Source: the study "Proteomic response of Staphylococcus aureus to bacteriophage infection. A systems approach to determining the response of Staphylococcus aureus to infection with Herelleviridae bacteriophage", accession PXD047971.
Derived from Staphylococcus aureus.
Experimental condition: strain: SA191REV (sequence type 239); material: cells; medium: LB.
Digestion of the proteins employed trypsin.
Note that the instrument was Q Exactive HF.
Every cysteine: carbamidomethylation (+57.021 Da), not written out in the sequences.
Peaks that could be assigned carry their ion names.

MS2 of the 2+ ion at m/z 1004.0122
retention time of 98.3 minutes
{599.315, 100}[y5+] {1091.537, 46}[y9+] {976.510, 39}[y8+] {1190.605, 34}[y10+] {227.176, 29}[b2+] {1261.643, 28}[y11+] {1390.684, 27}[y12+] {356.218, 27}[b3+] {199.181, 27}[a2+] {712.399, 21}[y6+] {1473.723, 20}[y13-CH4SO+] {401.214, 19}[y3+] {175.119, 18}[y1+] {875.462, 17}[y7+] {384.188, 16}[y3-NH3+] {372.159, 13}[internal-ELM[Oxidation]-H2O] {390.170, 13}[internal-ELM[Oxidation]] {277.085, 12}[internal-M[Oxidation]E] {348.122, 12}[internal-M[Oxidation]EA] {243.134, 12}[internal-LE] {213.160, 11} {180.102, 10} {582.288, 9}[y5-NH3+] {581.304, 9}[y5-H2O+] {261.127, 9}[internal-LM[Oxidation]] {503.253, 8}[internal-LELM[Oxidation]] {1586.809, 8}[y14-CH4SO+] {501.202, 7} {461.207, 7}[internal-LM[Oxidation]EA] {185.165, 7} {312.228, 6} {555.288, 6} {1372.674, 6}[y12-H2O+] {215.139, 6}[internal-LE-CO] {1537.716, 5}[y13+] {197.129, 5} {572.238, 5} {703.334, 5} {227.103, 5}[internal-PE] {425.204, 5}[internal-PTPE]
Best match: ILELM[Oxidation]EAVDTYIPTPER isolated at M+1, 90%
Modifications: oxidation on M5
Formula: C89H144N20O30S
Calculated mass: 2005.0078 Da
Intensity explained: 91%
Bonds covered: 13 of 16
Neutral mass: 2006.010 Da (M+1 peak)